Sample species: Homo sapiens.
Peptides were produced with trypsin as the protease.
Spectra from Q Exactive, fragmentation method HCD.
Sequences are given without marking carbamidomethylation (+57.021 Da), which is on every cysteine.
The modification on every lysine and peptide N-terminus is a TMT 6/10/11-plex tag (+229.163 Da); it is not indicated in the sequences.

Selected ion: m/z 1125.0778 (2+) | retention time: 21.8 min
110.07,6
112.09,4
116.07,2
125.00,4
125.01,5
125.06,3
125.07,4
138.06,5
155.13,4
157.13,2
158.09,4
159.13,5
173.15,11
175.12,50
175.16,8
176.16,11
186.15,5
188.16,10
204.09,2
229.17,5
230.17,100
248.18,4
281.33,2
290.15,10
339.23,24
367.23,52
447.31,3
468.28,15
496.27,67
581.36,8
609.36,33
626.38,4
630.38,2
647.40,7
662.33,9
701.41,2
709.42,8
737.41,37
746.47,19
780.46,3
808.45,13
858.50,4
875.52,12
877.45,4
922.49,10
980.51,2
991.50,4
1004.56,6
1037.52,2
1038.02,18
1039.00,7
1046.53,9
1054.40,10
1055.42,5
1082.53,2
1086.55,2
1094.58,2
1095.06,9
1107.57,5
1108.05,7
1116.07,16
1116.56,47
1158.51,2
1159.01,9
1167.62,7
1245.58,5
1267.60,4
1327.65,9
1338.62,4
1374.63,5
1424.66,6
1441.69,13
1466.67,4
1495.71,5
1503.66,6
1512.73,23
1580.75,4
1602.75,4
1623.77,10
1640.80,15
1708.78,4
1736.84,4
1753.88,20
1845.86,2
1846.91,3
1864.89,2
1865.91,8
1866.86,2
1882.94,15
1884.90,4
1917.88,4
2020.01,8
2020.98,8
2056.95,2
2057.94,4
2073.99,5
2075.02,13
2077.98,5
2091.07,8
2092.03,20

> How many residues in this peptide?
Residue count: 14.

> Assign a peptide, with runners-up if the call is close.
#1 HELQANCYEEVKDR [very strong, 99%]

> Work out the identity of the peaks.
175.12 (y(1) +R); 290.15 (y(2) +D); 647.40 (y(3) +K); 746.47 (y(4) +V); 875.52 (y(5) +E); 1004.56 (y(6) +E); 1167.62 (y(7) +Y); 1327.65 (y(8) +C); 1441.69 (y(9) +N); 1512.73 (y(10) +A); 1640.80 (y(11) +Q); 1753.88 (y(12) +L); 877.45 (y(12)++); 1882.94 (y(13) +E); 367.23 (b(1) +H); 496.27 (b(2) +E); 609.36 (b(3) +L); 737.41 (b(4) +Q); 808.45 (b(5) +A); 922.49 (b(6) +N); 1082.53 (b(7) +C); 1245.58 (b(8) +Y); 1374.63 (b(9) +E); 1503.66 (b(10) +E); 1602.75 (b(11) +V); 980.51 (b(12)++ +K); 2075.02 (b(13) +D); 1038.02 (b(13)++); 158.09 (y(1)-NH3); 630.38 (y(3)-NH3); 858.50 (y(5)-NH3); 1424.66 (y(9)-NH3); 1495.71 (y(10)-NH3); 1623.77 (y(11)-NH3); 1736.84 (y(12)-NH3); 1864.89 (y(13)-H2O); 1865.91 (y(13)-NH3); 339.23 (a(1)); 468.28 (a(2)); 581.36 (a(3)); 709.42 (a(4)); 780.46 (a(5)); 1116.07 (p-H2O++); 1116.56 (p-NH3++); 701.41 (int. EVKD); 110.07 (imm. H); 112.09 (imm. R-NH3); 230.17 (intact tag)